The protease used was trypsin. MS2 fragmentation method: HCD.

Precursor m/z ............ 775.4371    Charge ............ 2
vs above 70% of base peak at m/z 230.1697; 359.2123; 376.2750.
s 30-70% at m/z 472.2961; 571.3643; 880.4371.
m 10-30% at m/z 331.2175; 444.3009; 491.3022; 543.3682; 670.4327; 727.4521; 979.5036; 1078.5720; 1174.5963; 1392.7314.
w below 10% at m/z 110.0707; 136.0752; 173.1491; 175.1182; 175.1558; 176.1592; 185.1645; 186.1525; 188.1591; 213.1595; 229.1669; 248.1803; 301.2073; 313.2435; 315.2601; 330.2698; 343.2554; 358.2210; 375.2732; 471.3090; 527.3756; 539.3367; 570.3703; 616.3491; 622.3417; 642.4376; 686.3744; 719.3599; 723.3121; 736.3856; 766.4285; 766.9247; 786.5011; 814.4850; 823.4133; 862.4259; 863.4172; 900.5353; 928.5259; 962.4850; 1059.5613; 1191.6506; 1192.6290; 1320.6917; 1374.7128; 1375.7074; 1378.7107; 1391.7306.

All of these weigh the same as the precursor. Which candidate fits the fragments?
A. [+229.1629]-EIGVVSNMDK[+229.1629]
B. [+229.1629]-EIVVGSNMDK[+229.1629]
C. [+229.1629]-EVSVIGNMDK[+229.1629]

Chosen: B ([+229.1629]-EIVVGSNMDK[+229.1629]).

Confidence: confident, 99%
Matched peaks: 185.1645 internal IV-CO; 213.1595 internal IV; 230.1697 tag ion; 331.2175 a1; 359.2123 b1; 376.2750 y1; 444.3009 a2; 472.2961 b2; 491.3022 y2; 543.3682 a3; 571.3643 b3; 622.3417 y3; 642.4376 a4; 670.4327 b4; 719.3599 y4-NH3; 727.4521 b5; 736.3856 y4; 766.4285 prec-H2O²⁺; 766.9247 prec-NH3²⁺; 814.4850 b6; 823.4133 y5; 862.4259 y6-H2O; 863.4172 y6-NH3; 880.4371 y6; 900.5353 a7; 928.5259 b7; 962.4850 y7-NH3; 979.5036 y7; 1059.5613 b8; 1078.5720 y8; 1174.5963 b9; 1191.6506 y9